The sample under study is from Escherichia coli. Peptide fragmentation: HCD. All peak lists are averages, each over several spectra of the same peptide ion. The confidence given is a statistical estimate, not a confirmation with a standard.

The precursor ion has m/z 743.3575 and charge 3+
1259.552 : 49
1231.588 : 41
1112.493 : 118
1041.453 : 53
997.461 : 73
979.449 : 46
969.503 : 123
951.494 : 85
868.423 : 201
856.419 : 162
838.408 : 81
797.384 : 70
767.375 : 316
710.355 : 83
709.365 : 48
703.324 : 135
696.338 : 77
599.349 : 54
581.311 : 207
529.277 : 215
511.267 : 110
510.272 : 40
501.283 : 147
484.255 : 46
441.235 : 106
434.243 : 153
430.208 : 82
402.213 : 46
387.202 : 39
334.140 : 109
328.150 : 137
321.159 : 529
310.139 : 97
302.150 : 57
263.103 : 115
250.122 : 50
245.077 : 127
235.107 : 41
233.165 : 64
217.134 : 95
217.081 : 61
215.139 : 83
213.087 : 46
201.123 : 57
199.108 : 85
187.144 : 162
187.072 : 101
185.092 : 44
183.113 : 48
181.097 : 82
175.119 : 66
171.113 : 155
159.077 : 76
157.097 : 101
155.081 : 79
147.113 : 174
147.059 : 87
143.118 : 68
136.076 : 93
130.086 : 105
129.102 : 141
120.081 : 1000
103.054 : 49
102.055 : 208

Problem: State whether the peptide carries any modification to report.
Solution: Yep: propionamide on C19.

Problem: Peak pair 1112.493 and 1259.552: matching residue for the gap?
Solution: The gap equals 147.059 and corresponds to phenylalanine (F), which has a residue mass of 147.068.

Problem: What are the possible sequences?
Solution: VGAGPFPTELFDETGEFLC(pam)K 99%

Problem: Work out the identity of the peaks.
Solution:
102.055 → imm. E
120.081 → imm. F
129.102 → a2
130.086 → y1-NH3
147.113 → y1
155.081 → int. GP
157.097 → b2
159.077 → int. TG
171.113 → int. PT-CO
181.097 → int. PT-H2O
187.072 → int. GE
199.108 → int. PT
217.081 → int. DE-CO
235.107 → int. FD-CO
245.077 → int. DE
263.103 → int. FD
302.150 → int. GPF
310.139 → int. PTE-H2O
321.159 → y2
328.150 → int. PTE
334.140 → int. GEF
434.243 → y3
441.235 → int. PTEL
501.283 → a6
511.267 → b6-H2O
529.277 → b6
581.311 → y4
703.324 → int. PTELFD
709.365 → b8-H2O
710.355 → y5
767.375 → y6
838.408 → b9-H2O
856.419 → b9
868.423 → y7
951.494 → b10-H2O
969.503 → b10
979.449 → y8-H2O
997.461 → y8
1112.493 → y9
1231.588 → b12
1259.552 → y10

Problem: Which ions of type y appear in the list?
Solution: y1, y2, y3, y4, y5, y6, y7, y8, y9 and y10.